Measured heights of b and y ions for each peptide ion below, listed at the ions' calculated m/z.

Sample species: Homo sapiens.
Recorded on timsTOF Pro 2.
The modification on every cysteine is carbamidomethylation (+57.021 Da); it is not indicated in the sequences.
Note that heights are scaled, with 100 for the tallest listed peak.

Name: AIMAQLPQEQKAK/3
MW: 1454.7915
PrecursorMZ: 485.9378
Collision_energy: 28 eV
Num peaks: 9
346.2449 59 y3
387.2061 87 b4
414.7323 87 y7++
474.3035 14 y4
603.3461 62 y5
636.3425 58 y11++
731.4046 87 y6
828.4574 100 y7
941.5414 65 y8

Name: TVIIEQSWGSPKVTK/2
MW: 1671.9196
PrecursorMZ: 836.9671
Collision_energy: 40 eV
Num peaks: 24
201.1234 53 b2
248.1605 48 y2
314.2074 100 b3
347.2289 19 y3
427.2915 86 b4
475.3239 57 y4
556.3341 61 b5
572.3766 75 y5
659.4086 45 y6
684.3926 41 b6
716.4301 38 y7
771.4247 44 b7
902.5094 25 y8
957.5040 11 b8
989.5414 28 y9
1014.5255 30 b9
1101.5575 21 b10
1117.6000 20 y10
1246.6426 62 y11
1326.7052 30 b12
1359.7267 42 y12
1425.7737 25 b13
1472.8108 10 y13
1526.8213 23 b14

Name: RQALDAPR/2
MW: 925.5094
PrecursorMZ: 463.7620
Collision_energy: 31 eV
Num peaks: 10
272.1717 60 y2
285.1670 75 b2
343.2088 100 y3
458.2358 35 y4
469.2881 40 b4
571.3198 52 y5
584.3151 29 b5
642.3569 88 y6
752.4050 15 b7
770.4155 51 y7

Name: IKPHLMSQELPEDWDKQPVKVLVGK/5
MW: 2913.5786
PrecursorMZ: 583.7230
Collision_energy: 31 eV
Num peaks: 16
303.2027 23 y3
416.2867 92 y4
420.2893 65 y8++
468.2602 90 b8++
476.2980 16 b4
515.3552 24 y5
532.7815 74 b9++
548.3661 89 y10++
643.4501 58 y6
720.4225 44 b6
742.5186 50 y7
756.4327 100 y13++
820.9540 85 y14++
935.5131 55 b8
967.6299 66 y9
1038.5145 44 b17++

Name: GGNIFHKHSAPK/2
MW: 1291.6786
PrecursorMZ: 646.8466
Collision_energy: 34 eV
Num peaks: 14
244.1656 89 y2
315.2027 93 y3
402.2347 100 y4
489.2456 44 b5
539.2936 49 y5
626.3045 60 b6
667.3886 19 y6
754.3995 39 b7
804.4475 53 y7
891.4584 19 b8
951.5159 18 y8
978.4904 18 b9
1049.5276 19 b10
1146.5803 21 b11

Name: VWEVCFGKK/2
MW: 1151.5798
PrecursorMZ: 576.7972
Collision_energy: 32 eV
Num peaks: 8
275.2078 28 y2
332.2292 25 y3
415.1976 31 b3
479.2976 53 y4
639.3283 24 y5
738.3967 100 y6
867.4393 85 y7
1053.5186 52 y8

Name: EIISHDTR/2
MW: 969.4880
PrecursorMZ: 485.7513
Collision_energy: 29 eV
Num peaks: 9
243.1339 26 b2
276.1666 100 y2
356.2180 28 b3
391.1936 60 y3
528.2525 44 y4
615.2845 71 y5
695.3359 45 b6
728.3686 65 y6
841.4526 33 y7

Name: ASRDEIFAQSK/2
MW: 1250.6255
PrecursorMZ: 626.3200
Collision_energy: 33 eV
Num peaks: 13
315.1775 23 b3
362.2034 100 y3
430.2045 56 b4
433.2405 47 y4
559.2471 19 b5
580.3090 37 y5
672.3311 61 b6
693.3930 40 y6
819.3995 76 b7
890.4366 84 b8
937.4625 40 y8
1018.4952 55 b9
1105.5272 39 b10

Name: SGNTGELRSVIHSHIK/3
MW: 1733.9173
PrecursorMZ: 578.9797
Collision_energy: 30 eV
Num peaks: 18
311.1770 94 y5++
360.1514 82 b4
397.2558 66 y3
484.2878 82 y4
595.3618 55 y10++
621.3467 21 y5
659.8831 39 y11++
669.8417 11 b13++
688.3939 45 y12++
734.4308 41 y6
738.3711 40 b14++
738.9177 67 y13++
795.9391 100 y14++
824.4499 41 y15++
920.5312 14 y8
1076.6323 37 y9
1114.5851 66 b11
1338.6760 47 b13

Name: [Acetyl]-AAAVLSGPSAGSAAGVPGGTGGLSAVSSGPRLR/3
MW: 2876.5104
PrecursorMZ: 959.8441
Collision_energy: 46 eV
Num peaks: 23
256.1292 68 b3
355.1976 100 b4
468.2816 61 b5
515.2936 41 y10++
555.3137 33 b6
612.3351 17 b7
707.8917 23 y15++
709.3879 8 b8
736.4024 27 y16++
784.9288 17 y17++
862.9738 33 y19++
898.4923 32 y20++
934.0109 7 y21++
977.5269 14 y22++
1006.0376 30 y23++
1041.5562 32 y24++
1133.5985 17 y26++
1162.1093 55 y27++
1205.6252 27 y28++
1210.6062 8 b15
1262.1674 20 y29++
1347.2201 7 y31++
1568.8503 7 y17

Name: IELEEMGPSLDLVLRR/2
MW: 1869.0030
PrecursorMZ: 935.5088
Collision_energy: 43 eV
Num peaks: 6
485.2606 89 b4
614.3032 45 b5
656.4566 100 y5
745.3437 55 b6
802.3651 64 b7
1214.5609 19 b11